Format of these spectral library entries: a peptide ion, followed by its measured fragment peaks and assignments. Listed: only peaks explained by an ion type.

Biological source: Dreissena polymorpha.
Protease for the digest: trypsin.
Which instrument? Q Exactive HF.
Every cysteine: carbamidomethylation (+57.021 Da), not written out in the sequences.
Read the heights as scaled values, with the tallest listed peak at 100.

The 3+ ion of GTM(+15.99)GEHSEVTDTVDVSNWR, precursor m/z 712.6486
1243.480 11 [b12-H2O]
1160.436 5 [b11]
1142.442 4 [b11-H2O]
1091.512 5 [y9]
976.487 12 [y8]
944.378 16 [b9]
875.427 21 [y7]
845.311 13 [b8]
776.367 100 [y6]
759.339 6 [y6-NH3]
661.343 46 [y5]
622.245 4 [b12-H2O(2+)]
562.273 47 [y4]
514.205 4 [b10-H2O(2+)]
475.240 6 [y3]
463.684 5 [b9-H2O(2+)]
344.171 6 [y2-NH3]
316.151 4 [int. SEV]
298.137 4 [int. SEV-H2O]
217.081 15 [int. SE]
215.102 3 [int. VD]
201.123 10 [int. VT]
199.070 4 [int. SE-H2O]
189.087 4 [int. SE-CO]
187.107 6 [int. VS]
175.119 22 [y1]
173.128 14 [int. VT-CO]
159.091 5 [immonium W]
159.076 5 [b2]
ID confidence: 99%

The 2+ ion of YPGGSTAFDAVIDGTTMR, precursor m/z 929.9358
1695.792 3 [y17]
1598.747 42 [y16]
1541.725 13 [y15]
1484.701 14 [y14]
1397.672 26 [y13]
1296.626 38 [y12]
1225.586 66 [y11]
1078.519 57 [y10]
1066.483 2 [b11]
967.414 3 [b10]
963.492 63 [y9]
896.381 5 [b9]
892.454 24 [y8]
848.402 30 [y17(2+)]
839.395 5 [y17-H2O(2+)]
793.387 43 [y7]
680.303 24 [y6]
565.276 100 [y5]
545.239 5 [b6-H2O]
471.219 13 [int. PGGSTA]
462.196 3 [b5]
444.185 3 [b5-H2O]
434.202 5 [a5]
407.206 6 [y3]
400.183 6 [int. PGGST]
375.167 8 [b4]
347.173 10 [a4]
318.146 9 [b3]
306.158 2 [y2]
299.135 19 [int. PGGS]
261.123 14 [b2]
233.128 25 [a2]
212.102 27 [int. PGG]
175.119 15 [y1]
155.081 12 [int. PG]
136.076 38 [immonium Y]
ID confidence: 99%

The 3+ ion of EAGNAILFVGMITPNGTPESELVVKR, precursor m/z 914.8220
1827.962 8 [y17]
1639.877 8 [y15]
1526.823 32 [y14]
1425.769 100 [y13]
1408.745 9 [y13-NH3]
1407.754 5 [y13-H2O]
1328.725 8 [y12]
1214.678 15 [y11]
1157.647 6 [y10]
1056.606 77 [y9]
830.506 11 [y7]
763.911 7 [y14(2+)]
713.389 25 [y13(2+)]
704.880 5 [y13-NH3(2+)]
704.383 5 [y13-H2O(2+)]
652.336 6 [b7-NH3]
651.346 5 [b7-H2O]
614.439 6 [y5]
556.271 5 [b6]
539.246 8 [b6-NH3]
538.263 11 [b6-H2O]
528.806 8 [y9(2+)]
443.185 12 [b5]
435.204 5 [int. FVGM]
426.169 15 [b5-NH3]
425.177 52 [b5-H2O]
403.200 9 [int. GMIT]
402.283 8 [y3]
370.171 8 [int. TPNG]
355.124 9 [b4-NH3]
354.142 12 [b4-H2O]
314.144 8 [int. AGNA]
304.167 8 [int. FVG]
303.213 6 [y2]
302.154 6 [int. GMI]
269.123 7 [int. PNG]
261.161 7 [int. LF]
243.109 11 [int. AGN]
215.139 13 [int. IT]
212.103 11 [int. PN]
ID confidence: 99%

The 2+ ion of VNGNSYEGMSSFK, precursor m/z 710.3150
1320.554 13 [y12]
1303.524 9 [y12-NH3]
1206.508 61 [y11]
1189.484 12 [y11-NH3]
1149.492 17 [y10]
1035.443 60 [y9]
1017.441 5 [y9-H2O]
948.413 58 [y8]
785.349 87 [y7]
767.338 21 [y7-H2O]
656.307 100 [y6]
599.287 19 [y5]
468.244 59 [y4]
381.214 36 [y3]
368.156 9 [b4-NH3]
350.136 4 [int. YEG]
294.181 29 [y2]
286.115 10 [int. NGN]
271.139 20 [b3]
253.129 5 [b3-H2O]
214.119 65 [b2]
202.083 5 [int. NS]
197.092 34 [b2-NH3]
186.124 20 [a2]
172.072 27 [int. NG]
147.113 29 [y1]
144.077 10 [int. NG-CO]
136.076 25 [immonium Y]
130.086 20 [y1-NH3]
129.102 34 [y1-H2O]
120.081 16 [immonium F]
ID confidence: 99%

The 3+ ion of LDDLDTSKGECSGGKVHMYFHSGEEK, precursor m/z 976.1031
1363.614 14 [y11]
1264.540 44 [y10]
1246.539 6 [y10-H2O]
1235.540 17 [y22(2+)]
1178.035 11 [y21(2+)]
1127.488 54 [y9]
1118.990 4 [y20-NH3(2+)]
1083.990 4 [y19(2+)]
1075.482 5 [y19-NH3(2+)]
1074.494 5 [b10]
1019.935 25 [y18(2+)]
1010.943 5 [y18-H2O(2+)]
996.443 45 [y8]
970.437 5 [prec-NH3(3+)]
900.407 12 [b17(2+)]
888.419 5 [b8]
833.375 21 [y7]
832.384 5 [b16(2+)+i]
831.882 5 [b16(2+)]
686.313 30 [y6]
673.305 6 [b6]
632.777 23 [y10(2+)]
572.256 13 [b5]
549.252 46 [y5]
462.218 16 [y4]
459.171 16 [int. DDLD]
445.195 6 [y4-NH3]
387.186 5 [y3-H2O]
344.145 100 [b3]
276.155 19 [y2]
258.145 21 [y2-H2O]
231.061 5 [int. DD]
229.118 30 [b2]
201.122 25 [a2]
ID confidence: 99%